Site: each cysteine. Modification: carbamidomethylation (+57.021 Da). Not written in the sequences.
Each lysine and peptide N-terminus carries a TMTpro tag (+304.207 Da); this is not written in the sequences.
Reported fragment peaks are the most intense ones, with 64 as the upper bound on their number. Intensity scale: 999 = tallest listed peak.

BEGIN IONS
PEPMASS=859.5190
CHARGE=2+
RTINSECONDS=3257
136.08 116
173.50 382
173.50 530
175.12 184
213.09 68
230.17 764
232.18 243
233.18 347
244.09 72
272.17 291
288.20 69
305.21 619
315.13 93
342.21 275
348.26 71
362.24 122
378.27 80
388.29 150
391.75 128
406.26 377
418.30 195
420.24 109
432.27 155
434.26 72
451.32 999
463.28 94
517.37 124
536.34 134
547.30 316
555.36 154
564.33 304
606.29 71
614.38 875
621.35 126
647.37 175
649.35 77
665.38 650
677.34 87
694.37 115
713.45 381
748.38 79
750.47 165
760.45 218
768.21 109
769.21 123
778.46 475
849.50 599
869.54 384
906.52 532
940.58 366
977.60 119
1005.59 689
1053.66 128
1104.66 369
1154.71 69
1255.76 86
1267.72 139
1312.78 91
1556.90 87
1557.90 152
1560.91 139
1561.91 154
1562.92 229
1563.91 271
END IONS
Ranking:
1. TGTTIAGVVYK	0.99
PTMs: only the fixed ones
Molecular formula: C66[13C]14H134N14[15N]4O22
Bond coverage: 10 of 10
Organism: Rattus norvegicus
Precursor neutral mass: 1717.023 Da
Residues whose order the peaks leave open: none
Interpreted peaks: y1 (451.32), y2 (614.38), b8 (1005.59), b4 (665.38), intact tag (305.21), b6 (849.50), b7 (906.52), b5 (778.46), y5 (869.54), y3 (713.45), b1 (406.26), b9 (1104.66), y6 (940.58), b3 (564.33), b5-H2O (760.45), b4-H2O (647.37), a5 (750.47), b10 (1267.72), a3 (536.34), y7 (1053.66), a8 (977.60), imm Y (136.08), b2 (463.28), y10 (1312.78), y9 (1255.76), a1 (378.27), y8 (1154.71)

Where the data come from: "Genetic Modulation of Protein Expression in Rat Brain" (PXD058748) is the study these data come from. In terms of species, the sample is from Rattus norvegicus. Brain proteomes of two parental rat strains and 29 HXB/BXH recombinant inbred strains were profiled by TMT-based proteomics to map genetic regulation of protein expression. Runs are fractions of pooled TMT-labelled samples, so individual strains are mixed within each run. Sample conditions: material: whole brain. The protease used was trypsin. MS instrument: Orbitrap Fusion | fragmentation: HCD.